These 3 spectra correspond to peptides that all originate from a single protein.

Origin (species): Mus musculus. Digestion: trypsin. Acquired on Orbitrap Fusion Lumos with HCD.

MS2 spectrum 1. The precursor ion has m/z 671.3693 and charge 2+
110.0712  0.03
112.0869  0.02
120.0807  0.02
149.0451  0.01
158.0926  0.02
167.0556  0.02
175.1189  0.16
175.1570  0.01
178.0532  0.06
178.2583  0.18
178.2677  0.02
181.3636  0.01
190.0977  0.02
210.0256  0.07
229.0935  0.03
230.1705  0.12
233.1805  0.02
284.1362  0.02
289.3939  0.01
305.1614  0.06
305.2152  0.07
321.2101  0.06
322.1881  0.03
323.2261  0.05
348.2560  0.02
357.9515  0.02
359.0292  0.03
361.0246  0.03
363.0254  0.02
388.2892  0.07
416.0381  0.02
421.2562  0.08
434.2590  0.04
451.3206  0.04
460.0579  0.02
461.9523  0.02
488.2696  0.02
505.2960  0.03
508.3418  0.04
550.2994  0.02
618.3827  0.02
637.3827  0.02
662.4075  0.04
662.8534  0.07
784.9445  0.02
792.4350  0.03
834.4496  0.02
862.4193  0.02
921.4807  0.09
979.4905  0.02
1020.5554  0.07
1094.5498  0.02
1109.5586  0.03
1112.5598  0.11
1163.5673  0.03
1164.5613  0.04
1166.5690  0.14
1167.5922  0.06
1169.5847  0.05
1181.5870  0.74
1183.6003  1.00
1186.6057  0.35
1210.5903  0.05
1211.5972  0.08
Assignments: 175.1189: y1 +R | 322.1881: y2 +F | 421.2562: y3 +V | 550.2994: y4 +E | 229.0935: b3 +GGN | 792.4350: b5 +MK[TMTpro] | 921.4807: b6 +E | 1020.5554: b7 +V | 158.0926: y1-NH3 | 305.1614: y2-NH3 | 662.8534: precursor-NH3^2+ | 112.0869: imm R-NH3 | 120.0807: imm F | 305.2152: whole tag
Sequence: GGNMK[TMTpro]EVFR
Certainty: almost certain

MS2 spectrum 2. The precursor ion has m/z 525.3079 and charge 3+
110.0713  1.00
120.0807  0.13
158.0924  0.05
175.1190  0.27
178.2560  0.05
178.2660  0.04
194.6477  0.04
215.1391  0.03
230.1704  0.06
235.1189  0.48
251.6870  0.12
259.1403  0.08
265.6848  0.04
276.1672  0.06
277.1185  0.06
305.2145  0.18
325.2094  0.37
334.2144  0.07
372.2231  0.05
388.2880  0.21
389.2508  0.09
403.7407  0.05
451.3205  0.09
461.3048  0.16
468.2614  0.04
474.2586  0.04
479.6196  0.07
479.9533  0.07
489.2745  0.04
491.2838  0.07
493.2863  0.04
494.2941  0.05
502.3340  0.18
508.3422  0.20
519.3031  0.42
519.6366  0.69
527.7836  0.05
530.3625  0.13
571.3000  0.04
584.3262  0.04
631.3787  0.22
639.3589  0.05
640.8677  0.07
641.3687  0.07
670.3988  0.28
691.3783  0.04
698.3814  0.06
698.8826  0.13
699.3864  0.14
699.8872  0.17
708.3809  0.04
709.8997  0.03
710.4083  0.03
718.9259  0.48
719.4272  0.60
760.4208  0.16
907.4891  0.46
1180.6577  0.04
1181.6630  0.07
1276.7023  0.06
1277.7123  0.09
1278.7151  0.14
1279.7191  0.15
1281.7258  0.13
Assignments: 175.1190: y1 +R | 276.1672: y2 +T | 389.2508: y3 +L | 502.3340: y4 +I | 631.3787: y5 +E | 760.4208: y6 +E | 907.4891: y7 +F | 670.3988: y8^2+ +K[TMTpro] | 718.9259: y9^2+ +P | 479.6196: y9^3+ | 235.1189: b2 +HP | 334.2144: b3^2+ +K[TMTpro] | 158.0924: y1-NH3 | 259.1403: y2-NH3 | 372.2231: y3-NH3 | 710.4083: y9-NH3^2+ | 325.2094: b3-H2O^2+ | 527.7836: b6-H2O^2+ | 584.3262: b7-H2O^2+ | 1281.7258: b8-NH3 | 640.8677: b8-H2O^2+ | 641.3687: b8-NH3^2+ | 519.3031: precursor-H2O^3+ | 215.1391: LT internal | 277.1185: FE internal | 530.3625: PK[TMTpro] internal | 110.0713: imm H | 120.0807: imm F | 305.2145: whole tag | 479.9533: y9^3+ M+1 | 519.6366: precursor-H2O^3+ M+1 | 719.4272: y9^2+ M+1
Sequence: HPK[TMTpro]FEEILTR
Certainty: almost certain

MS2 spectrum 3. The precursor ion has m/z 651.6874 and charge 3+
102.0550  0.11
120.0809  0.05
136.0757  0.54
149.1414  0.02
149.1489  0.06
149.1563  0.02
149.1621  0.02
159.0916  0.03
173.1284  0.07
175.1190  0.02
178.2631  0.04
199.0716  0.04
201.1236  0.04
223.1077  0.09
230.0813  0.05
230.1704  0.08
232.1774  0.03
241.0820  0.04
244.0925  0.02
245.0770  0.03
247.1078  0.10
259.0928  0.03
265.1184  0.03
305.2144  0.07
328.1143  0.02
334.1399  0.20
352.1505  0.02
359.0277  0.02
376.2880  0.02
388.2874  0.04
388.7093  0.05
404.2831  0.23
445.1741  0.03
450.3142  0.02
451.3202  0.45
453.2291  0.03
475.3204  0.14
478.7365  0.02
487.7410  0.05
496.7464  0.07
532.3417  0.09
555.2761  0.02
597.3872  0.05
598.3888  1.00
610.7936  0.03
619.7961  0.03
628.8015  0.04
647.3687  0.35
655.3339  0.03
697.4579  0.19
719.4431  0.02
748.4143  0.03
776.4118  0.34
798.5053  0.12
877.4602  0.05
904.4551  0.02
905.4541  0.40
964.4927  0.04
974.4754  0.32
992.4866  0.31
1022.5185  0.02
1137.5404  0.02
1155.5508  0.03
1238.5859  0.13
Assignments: 451.3202: y1 +K[TMTpro] | 598.3888: y2 +F | 697.4579: y3 +V | 798.5053: y4 +T | 404.2831: b1 +[TMTpro]-V | 475.3204: b2 +A | 532.3417: b3 +G | 647.3687: b4 +D | 776.4118: b5 +E | 905.4541: b6 +E | 992.4866: b7 +S | 1155.5508: b8 +Y | 974.4754: b7-H2O | 1137.5404: b8-H2O | 1238.5859: b9-H2O | 376.2880: a1 | 748.4143: a5 | 877.4602: a6 | 964.4927: a7 | 173.1284: TV-CO internal | 201.1236: TV internal | 241.0820: EE-H2O internal | 244.0925: AGD internal | 245.0770: DE internal | 247.1078: YT-H2O internal | 259.0928: EE internal | 265.1184: YT internal | 334.1399: SYT-H2O internal | 352.1505: SYT internal | 102.0550: imm E | 120.0809: imm F | 136.0757: imm Y | 305.2144: whole tag
Sequence: [TMTpro]-VAGDEESYTVFK[TMTpro]
Certainty: almost certain

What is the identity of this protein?
Creatine kinase M-type (Ckm, P07310).

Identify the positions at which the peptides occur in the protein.
VAGDEESYTVFK (75-86), GGNMKEVFR (243-251), HPKFEEILTR (305-314).

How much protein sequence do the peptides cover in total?
8% of the sequence (31 out of 381 residues).